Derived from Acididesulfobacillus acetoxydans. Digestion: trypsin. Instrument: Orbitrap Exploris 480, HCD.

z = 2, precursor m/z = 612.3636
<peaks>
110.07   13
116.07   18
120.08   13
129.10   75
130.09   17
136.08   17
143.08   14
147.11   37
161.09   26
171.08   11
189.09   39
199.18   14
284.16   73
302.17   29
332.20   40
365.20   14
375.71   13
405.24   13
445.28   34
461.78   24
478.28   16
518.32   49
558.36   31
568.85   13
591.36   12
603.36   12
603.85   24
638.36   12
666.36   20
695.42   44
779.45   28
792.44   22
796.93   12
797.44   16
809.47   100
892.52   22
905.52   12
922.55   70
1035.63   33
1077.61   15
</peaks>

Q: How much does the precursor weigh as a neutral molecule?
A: Applying (m/z − 1.00728) × 2 yields 1222.713 Da.

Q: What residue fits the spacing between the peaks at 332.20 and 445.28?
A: Gap of 113.08 observed, consistent with residue mass 113.08 for leucine or isoleucine (L/I).

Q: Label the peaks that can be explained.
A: 147.11 [y1+] | 332.20 [y3+] | 445.28 [y4+] | 558.36 [y5+] | 695.42 [y6+] | 809.47 [y7+] | 405.24 [y7++] | 922.55 [y8+] | 461.78 [y8++] | 1035.63 [y9+] | 518.32 [y9++] | 568.85 [y10++] | 189.09 [b2+] | 302.17 [b3+] | 666.36 [b6+] | 779.45 [b7+] | 892.52 [b8+] | 1077.61 [b10+] | 129.10 [y1-H2O+] | 130.09 [y1-NH3+] | 792.44 [y7-NH3+] | 905.52 [y8-NH3+] | 171.08 [b2-H2O+] | 284.16 [b3-H2O+] | 161.09 [a2+] | 638.36 [a6+] | 603.36 [p-H2O++] | 603.85 [p-NH3++] | 365.20 [int. LNH] | 478.28 [int. LLNH] | 110.07 [immonium H]

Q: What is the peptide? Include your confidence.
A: STLLNHLLGQK
Probability correct: 0.99